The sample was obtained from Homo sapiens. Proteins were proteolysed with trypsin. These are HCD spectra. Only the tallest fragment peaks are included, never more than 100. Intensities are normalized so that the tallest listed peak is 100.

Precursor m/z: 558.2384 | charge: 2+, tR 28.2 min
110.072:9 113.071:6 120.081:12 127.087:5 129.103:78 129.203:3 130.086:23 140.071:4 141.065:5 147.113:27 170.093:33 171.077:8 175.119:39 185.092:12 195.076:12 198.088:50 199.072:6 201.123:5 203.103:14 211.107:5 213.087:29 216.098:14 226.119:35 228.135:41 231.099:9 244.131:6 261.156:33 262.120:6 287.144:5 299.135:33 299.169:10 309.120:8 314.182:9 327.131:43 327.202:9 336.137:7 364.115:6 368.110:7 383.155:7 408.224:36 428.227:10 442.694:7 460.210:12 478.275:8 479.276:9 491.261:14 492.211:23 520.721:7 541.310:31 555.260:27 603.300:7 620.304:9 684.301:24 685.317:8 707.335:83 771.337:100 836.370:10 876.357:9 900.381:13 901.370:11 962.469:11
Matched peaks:
y1: 147.113
y2: 261.156
y3: 408.224
y4: 555.260
y5: 684.301
y6: 771.337
y7: 900.381
b3: 216.098
y1-H2O: 129.103
y1-NH3: 130.086
y2-NH3: 244.131
y4-CH4SO: 491.261
y5-CH4SO: 620.304
y6-CH4SO: 707.335
y8-H2O++: 492.211
y9-H2O++: 520.721
b3-H2O: 198.088
b4-H2O: 327.131
SEM[+15.9949] internal: 364.115
Imm-F: 120.081
Suggested sequence: GGTESEM[+15.9949]FNK
Probability: 0.99
Modifications: oxidation on M7; Molecular formula: C45H70N12O19S; Calculated mass: 1114.4601 Da; Error: +1.9 ppm; Matched intensity: 55%; Cleavages seen: 7 of 9; Taxon: Homo sapiens; Precursor neutral mass: 1114.462 Da; Residues the ladder does not order: G1-T3